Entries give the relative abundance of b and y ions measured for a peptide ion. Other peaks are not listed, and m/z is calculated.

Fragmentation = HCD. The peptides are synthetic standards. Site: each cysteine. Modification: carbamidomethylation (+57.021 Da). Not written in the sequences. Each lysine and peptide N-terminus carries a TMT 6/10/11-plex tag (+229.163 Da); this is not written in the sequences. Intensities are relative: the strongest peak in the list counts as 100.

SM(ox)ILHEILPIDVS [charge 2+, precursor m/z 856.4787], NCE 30
205.118 / 2 y2
320.145 / 2 y3
464.238 / 2 b2
478.757 / 96 b6(2+)
530.282 / 50 y5
535.299 / 100 b7(2+)
577.322 / 5 b3
591.841 / 86 b8(2+)
640.368 / 15 b9(2+)
643.366 / 12 y6
690.406 / 13 b4
696.910 / 10 b10(2+)
754.423 / 57 b11(2+)
803.957 / 10 b12(2+)
827.465 / 11 b5
956.507 / 18 b6
1069.591 / 28 b7
1182.675 / 41 b8

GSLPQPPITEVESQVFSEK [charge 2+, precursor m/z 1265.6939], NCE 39
287.192 / 10 b1
374.224 / 64 b2
376.276 / 36 y1
487.308 / 100 b3
505.318 / 12 y2
584.361 / 7 b4
592.350 / 23 y3
712.419 / 84 b5
739.419 / 32 y4
838.487 / 20 y5
909.988 / 36 y14(2+)
966.546 / 5 y6
1019.609 / 5 b8
1053.578 / 18 y7
1182.620 / 15 y8
1249.699 / 5 b10
1281.689 / 11 y9
1410.731 / 5 y10
1511.779 / 9 y11
1721.916 / 3 y13
1818.969 / 7 y14

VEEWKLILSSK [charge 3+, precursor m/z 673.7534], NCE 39
329.239 / 31 b1
376.276 / 23 y1
458.281 / 25 b2
463.308 / 28 y2
550.340 / 60 y3
565.834 / 66 b5(2+)
587.324 / 33 b3
622.376 / 100 b6(2+)
623.929 / 16 y7(2+)
663.424 / 90 y4
678.918 / 94 b7(2+)
716.968 / 28 y8(2+)
735.460 / 35 b8(2+)
773.403 / 9 b4
776.508 / 35 y5
778.976 / 13 b9(2+)
781.490 / 17 y9(2+)
822.492 / 2 b10(2+)
846.011 / 31 y10(2+)
889.592 / 20 y6
1130.661 / 1 b5
1243.745 / 2 b6
1356.829 / 2 b7

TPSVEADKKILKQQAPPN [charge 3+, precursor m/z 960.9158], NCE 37
133.061 / 2 y1
230.114 / 31 y2
327.166 / 100 y3
331.218 / 43 b1
398.203 / 3 y4
515.303 / 2 b3
614.371 / 4 b4
643.871 / 2 b8(2+)
743.414 / 5 b5
814.451 / 1 b6
822.500 / 8 b9(2+)
879.042 / 5 b10(2+)
929.478 / 14 b7
935.584 / 3 b11(2+)
976.635 / 5 y11(2+)
1011.578 / 2 y7
1114.213 / 3 b12(2+)
1124.662 / 2 y8
1178.243 / 5 b13(2+)
1242.272 / 8 b14(2+)
1275.765 / 4 y17(2+)
1277.791 / 7 b15(2+)

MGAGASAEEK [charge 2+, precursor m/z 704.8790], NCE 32
361.211 / 97 b1
376.276 / 85 y1
418.232 / 36 b2
489.269 / 62 b3
505.318 / 70 y2
524.777 / 2 y9(2+)
546.291 / 32 b4
617.328 / 50 b5
634.361 / 33 y3
775.397 / 25 b7
792.430 / 55 y5
863.467 / 21 y6
904.440 / 52 b8
920.489 / 58 y7
991.526 / 24 y8
1033.482 / 45 b9
1048.547 / 100 y9

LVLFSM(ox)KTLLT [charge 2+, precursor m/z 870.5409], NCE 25
343.254 / 12 b1
442.323 / 14 b2
555.407 / 12 b3
647.404 / 6 b7(2+)
697.928 / 9 b8(2+)
702.475 / 7 b4
754.470 / 42 b9(2+)
789.507 / 3 b5
804.539 / 3 y5
811.012 / 100 b10(2+)
951.575 / 1 y6
1038.607 / 4 y7
1185.675 / 4 y8
1298.759 / 5 y9
1397.828 / 4 y10

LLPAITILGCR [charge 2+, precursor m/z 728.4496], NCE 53
175.119 / 28 y1
335.150 / 5 y2
343.254 / 100 b1
392.171 / 8 y3
456.338 / 51 b2
505.255 / 7 y4
553.391 / 5 b3
618.339 / 4 y5
624.428 / 30 b4
719.387 / 3 y6
737.512 / 5 b5
832.471 / 2 y7
838.560 / 2 b6
903.508 / 2 y8
1000.561 / 3 y9

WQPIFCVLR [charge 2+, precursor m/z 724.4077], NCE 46
175.119 / 70 y1
288.203 / 9 y2
387.271 / 10 y3
416.250 / 50 b1
544.308 / 100 b2
547.302 / 6 y4
641.361 / 7 b3
694.370 / 7 y5
754.445 / 22 b4
807.455 / 4 y6
901.513 / 8 b5
904.507 / 16 y7
1032.566 / 3 y8
1061.544 / 2 b6

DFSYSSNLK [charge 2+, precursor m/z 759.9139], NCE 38
345.197 / 100 b1
376.276 / 70 y1
489.360 / 25 y2
492.266 / 35 b2
579.298 / 48 b3
603.403 / 23 y3
690.435 / 27 y4
742.361 / 26 b4
777.467 / 38 y5
829.393 / 25 b5
916.425 / 16 b6
940.530 / 18 y6
1027.562 / 23 y7
1030.468 / 35 b7
1143.552 / 15 b8
1174.631 / 18 y8

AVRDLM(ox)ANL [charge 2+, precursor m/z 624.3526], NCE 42
132.102 / 8 y1
246.145 / 14 y2
301.207 / 18 b1
317.182 / 2 y3
336.206 / 100 b4(2+)
392.748 / 17 b5(2+)
400.276 / 15 b2
466.265 / 6 b6(2+)
501.784 / 3 b7(2+)
556.377 / 3 b3
558.805 / 6 b8(2+)
671.404 / 9 b4
784.488 / 5 b5
947.498 / 2 y8

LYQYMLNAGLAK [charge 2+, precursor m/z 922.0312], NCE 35
343.254 / 100 b1
376.276 / 92 y1
447.313 / 84 y2
506.318 / 60 b2
560.397 / 16 y3
617.418 / 64 y4
634.376 / 92 b3
688.456 / 48 y5
797.440 / 76 b4
802.498 / 60 y6
915.582 / 44 y7
928.480 / 80 b5
1041.564 / 44 b6
1046.623 / 48 y8
1155.607 / 40 b7
1209.686 / 48 y9
1226.644 / 36 b8
1283.666 / 28 b9
1337.745 / 24 y10
1396.750 / 24 b10
1467.787 / 16 b11
1500.808 / 40 y11

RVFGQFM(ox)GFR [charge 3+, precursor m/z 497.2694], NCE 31
175.119 / 100 y1
193.639 / 21 b1(2+)
243.174 / 7 b2(2+)
263.626 / 2 y4(2+)
316.708 / 10 b3(2+)
322.187 / 12 y2
337.160 / 11 y5(2+)
345.218 / 22 b4(2+)
379.209 / 65 y3
386.271 / 6 b1
409.248 / 62 b5(2+)
482.782 / 59 b6(2+)
526.244 / 29 y4
556.300 / 36 b7(2+)
584.810 / 61 b8(2+)
658.345 / 29 b9(2+)
673.313 / 33 y5
689.430 / 16 b4
817.488 / 16 b5
858.393 / 8 y7
964.557 / 6 b6
1005.461 / 5 y8
1168.614 / 3 b8

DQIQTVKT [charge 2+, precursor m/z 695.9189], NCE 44
120.066 / 4 y1
345.197 / 100 b1
473.256 / 85 b2
477.323 / 28 y2
576.392 / 12 y3
586.340 / 30 b3
636.390 / 2 b7(2+)
677.440 / 11 y4
714.398 / 32 b4
805.498 / 7 y5
815.446 / 17 b5
914.514 / 8 b6
918.582 / 2 y6

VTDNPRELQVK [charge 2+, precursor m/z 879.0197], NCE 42
329.239 / 39 b1
376.276 / 82 y1
430.286 / 15 b2
475.344 / 29 y2
545.313 / 100 b3
549.845 / 12 y7(2+)
603.403 / 17 y3
606.867 / 35 y8(2+)
659.356 / 46 b4
716.487 / 19 y4
845.529 / 12 y5
1098.683 / 12 y7
1212.726 / 34 y8